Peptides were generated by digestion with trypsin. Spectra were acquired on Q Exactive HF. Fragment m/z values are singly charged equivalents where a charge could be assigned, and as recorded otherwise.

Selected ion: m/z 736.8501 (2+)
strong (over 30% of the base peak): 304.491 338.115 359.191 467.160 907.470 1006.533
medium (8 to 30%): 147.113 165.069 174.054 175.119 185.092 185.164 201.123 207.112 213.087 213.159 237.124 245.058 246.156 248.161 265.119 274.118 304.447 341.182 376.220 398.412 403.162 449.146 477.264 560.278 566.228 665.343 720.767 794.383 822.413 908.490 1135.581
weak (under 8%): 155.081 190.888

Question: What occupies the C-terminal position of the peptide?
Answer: Lysine (K)

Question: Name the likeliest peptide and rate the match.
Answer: M[+15.9949]W[+3.9949]EVLESTTQTK, highly likely, 90%

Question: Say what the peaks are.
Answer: 147.113 y1 | 185.164 VL-28 internal | 213.159 VL internal | 248.161 y2 | 274.118 b2-64 | 338.115 b2 | 359.191 y3-17 | 376.220 y3 | 403.162 b3-64 | 449.146 b3-18 | 467.160 b3 | 477.264 y4 | 566.228 b4 | 665.343 y6 | 794.383 y7 | 907.470 y8 | 1006.533 y9 | 1135.581 y10

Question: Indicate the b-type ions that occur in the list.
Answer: b2, b3 and b4.

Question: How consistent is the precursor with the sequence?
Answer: theoretical_mz=736.8505; error=-0.6 ppm.

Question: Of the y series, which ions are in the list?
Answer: y1, y2, y3, y4, y6, y7, y8, y9 and y10.